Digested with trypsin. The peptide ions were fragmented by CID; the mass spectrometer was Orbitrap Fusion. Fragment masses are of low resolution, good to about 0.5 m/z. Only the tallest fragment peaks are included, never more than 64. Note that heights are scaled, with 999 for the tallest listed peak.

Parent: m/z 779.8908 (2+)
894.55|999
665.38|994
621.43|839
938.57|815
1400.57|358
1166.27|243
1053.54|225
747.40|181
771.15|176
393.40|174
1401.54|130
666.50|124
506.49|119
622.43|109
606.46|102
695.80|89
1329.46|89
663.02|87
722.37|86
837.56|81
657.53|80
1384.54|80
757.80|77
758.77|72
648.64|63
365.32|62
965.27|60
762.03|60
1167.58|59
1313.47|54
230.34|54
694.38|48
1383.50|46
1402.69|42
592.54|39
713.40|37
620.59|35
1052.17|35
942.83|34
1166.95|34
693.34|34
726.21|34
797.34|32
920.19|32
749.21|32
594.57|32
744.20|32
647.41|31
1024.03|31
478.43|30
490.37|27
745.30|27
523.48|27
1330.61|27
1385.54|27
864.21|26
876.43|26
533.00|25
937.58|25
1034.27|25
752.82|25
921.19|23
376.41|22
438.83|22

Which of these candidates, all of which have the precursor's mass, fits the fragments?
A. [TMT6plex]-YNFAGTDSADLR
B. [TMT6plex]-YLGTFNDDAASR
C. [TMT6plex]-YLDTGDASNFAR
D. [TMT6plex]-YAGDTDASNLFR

C. The matched b and y ions number 4 for A, 5 for B, 15 for C and 3 for D.

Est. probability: 99%
Annotation: b6 = 894.55, y6 = 665.38, b3 = 621.43, y9 = 938.57, y10 = 1053.54, precursor-H2O++ = 771.15, y3 or b1 = 393.40, y6 iso1 = 666.50, b2 = 506.49, b3 iso1 = 622.43, b4 = 722.37, y8 = 837.56, b11 = 1384.54, a1 = 365.32, a4 = 694.38, y5 = 594.57, y6-H2O = 647.41, a2 = 478.43, y4-NH3 = 490.37, b11 iso1 = 1385.54, b6-H2O = 876.43, a7 = 937.58, y3-NH3 = 376.41